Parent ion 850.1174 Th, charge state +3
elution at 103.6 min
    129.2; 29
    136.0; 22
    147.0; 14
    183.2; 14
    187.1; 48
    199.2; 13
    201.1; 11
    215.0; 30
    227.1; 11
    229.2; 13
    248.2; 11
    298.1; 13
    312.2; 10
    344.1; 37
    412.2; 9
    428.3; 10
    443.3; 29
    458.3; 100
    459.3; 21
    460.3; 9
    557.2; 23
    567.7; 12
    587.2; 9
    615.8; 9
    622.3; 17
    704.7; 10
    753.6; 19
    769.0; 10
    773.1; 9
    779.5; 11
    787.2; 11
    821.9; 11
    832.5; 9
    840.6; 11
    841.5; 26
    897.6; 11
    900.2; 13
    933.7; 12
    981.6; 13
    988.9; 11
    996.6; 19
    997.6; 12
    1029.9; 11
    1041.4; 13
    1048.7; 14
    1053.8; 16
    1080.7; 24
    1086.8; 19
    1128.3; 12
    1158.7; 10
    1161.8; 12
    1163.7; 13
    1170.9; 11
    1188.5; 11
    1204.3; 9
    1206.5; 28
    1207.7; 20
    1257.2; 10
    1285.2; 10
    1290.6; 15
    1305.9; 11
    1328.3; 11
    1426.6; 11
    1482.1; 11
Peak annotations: {"147.0": "y1 +K", "248.2": "y2 +T", "458.3": "y4 +PL", "557.2": "y5 +V", "841.5": "y8 +GNL", "1206.5": "y11 +DCF", "1053.8": "y19^2", "215.0": "b2 +DV", "344.1": "b3 +E", "443.3": "b4 +V", "1080.7": "b10", "996.6": "b18^2", "129.2": "y1-18", "187.1": "a2", "622.3": "b11^2 or y17^3", "136.0": "immonium Y", "459.3": "y4+i"}
Call: DVEVLEGKPIYVDCFGNLVPLTK
Confidence in the match: 0.99
Mods: none
Formula: C117H186N26O35S
Monoisotopic mass: 2547.3295 Da
Intensity explained: 47%
Backbone bonds with an ion: 10 of 22
Source protein: Ankyrin-2 (Ank2, Q8C8R3)
Protein's organism: Mus musculus
Neutral mass: 2547.330 Da

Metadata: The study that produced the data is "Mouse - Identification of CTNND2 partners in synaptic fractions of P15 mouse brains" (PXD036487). Derived from Mus musculus. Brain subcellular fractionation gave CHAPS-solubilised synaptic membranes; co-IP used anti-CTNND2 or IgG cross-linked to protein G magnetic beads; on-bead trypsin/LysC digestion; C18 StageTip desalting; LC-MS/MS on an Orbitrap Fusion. Recorded for this sample: strain: Swiss; material: brain synaptic membrane fraction; time: postnatal day 15. Protein cleavage by trypsin. MS2 spectra: HCD, acquired on Orbitrap Fusion. Fragment masses are of low resolution, good to about 0.5 m/z.